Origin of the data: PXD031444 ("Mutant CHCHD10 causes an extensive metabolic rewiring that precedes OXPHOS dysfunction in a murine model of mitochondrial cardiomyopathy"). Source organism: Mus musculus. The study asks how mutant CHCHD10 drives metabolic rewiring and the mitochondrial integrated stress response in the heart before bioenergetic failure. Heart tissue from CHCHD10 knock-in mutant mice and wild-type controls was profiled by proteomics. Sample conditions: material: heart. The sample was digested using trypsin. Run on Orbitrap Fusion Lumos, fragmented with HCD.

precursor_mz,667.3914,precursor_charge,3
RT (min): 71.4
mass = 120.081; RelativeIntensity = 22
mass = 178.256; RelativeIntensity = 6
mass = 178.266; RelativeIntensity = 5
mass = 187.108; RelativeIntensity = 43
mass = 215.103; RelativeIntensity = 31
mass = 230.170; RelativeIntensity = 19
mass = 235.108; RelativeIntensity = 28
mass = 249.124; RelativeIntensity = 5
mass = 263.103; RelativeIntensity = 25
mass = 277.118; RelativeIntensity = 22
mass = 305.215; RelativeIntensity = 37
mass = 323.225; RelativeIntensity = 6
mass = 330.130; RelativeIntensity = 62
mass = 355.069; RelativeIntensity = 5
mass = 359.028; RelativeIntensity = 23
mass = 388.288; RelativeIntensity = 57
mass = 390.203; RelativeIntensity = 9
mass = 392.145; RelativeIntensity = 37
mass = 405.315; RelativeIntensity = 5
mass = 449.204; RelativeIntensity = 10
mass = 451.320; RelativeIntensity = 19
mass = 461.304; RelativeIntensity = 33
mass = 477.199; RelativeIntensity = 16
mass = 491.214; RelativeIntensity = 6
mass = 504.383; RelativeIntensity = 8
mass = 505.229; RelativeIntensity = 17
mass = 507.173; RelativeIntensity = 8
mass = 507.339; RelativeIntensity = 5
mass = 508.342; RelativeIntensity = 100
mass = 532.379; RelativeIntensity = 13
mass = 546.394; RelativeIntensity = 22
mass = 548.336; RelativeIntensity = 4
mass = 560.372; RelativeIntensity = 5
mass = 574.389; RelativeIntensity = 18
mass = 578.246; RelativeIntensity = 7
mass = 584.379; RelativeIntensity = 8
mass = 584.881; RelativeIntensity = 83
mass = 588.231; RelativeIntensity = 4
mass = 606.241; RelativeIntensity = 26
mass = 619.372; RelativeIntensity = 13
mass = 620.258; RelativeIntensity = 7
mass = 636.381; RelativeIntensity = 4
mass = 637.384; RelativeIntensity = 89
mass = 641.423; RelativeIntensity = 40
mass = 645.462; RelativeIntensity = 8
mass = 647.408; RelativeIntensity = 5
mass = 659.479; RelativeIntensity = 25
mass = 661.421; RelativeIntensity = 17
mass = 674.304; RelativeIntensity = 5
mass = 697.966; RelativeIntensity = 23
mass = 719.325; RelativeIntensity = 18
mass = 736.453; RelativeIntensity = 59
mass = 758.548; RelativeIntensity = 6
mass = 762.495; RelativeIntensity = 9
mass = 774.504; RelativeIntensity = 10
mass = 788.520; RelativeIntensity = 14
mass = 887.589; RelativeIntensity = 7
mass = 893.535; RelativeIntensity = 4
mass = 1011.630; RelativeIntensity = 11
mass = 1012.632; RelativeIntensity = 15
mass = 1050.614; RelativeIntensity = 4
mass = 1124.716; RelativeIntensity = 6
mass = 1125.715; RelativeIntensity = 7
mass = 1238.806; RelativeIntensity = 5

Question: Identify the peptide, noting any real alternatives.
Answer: DVDFELIK[+304.2071]VEGK[+304.2071]
Match probability: 99%
Lower-ranked matches: none

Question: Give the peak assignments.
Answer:
m/z 120.081: Imm-F
m/z 187.108: a2+
m/z 215.103: b2+
m/z 235.108: internal DF-CO
m/z 249.124: internal FE-CO
m/z 263.103: internal DF
m/z 277.118: internal FE
m/z 305.215: tag ion
m/z 330.130: b3+
m/z 390.203: internal FEL
m/z 392.145: internal DFE
m/z 449.204: a4+
m/z 451.320: y1+
m/z 477.199: b4+
m/z 491.214: internal VDFE
m/z 504.383: internal K[+304.2071]V-CO
m/z 505.229: internal DFEL
m/z 508.342: y2+
m/z 532.379: internal K[+304.2071]V
m/z 546.394: internal IK[+304.2071]
m/z 578.246: a5+
m/z 584.881: y5++
m/z 588.231: b5-H2O+
m/z 606.241: b5+
m/z 619.372: y3-H2O+
m/z 637.384: y3+
m/z 641.423: y6++
m/z 645.462: internal IK[+304.2071]V
m/z 659.479: internal LIK[+304.2071]
m/z 661.421: internal K[+304.2071]VE
m/z 697.966: y7++
m/z 719.325: b6+
m/z 736.453: y4+
m/z 758.548: internal LIK[+304.2071]V
m/z 774.504: internal IK[+304.2071]VE
m/z 788.520: internal ELIK[+304.2071]
m/z 893.535: y10++

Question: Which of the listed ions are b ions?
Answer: b2, b3, b4, b5 and b6.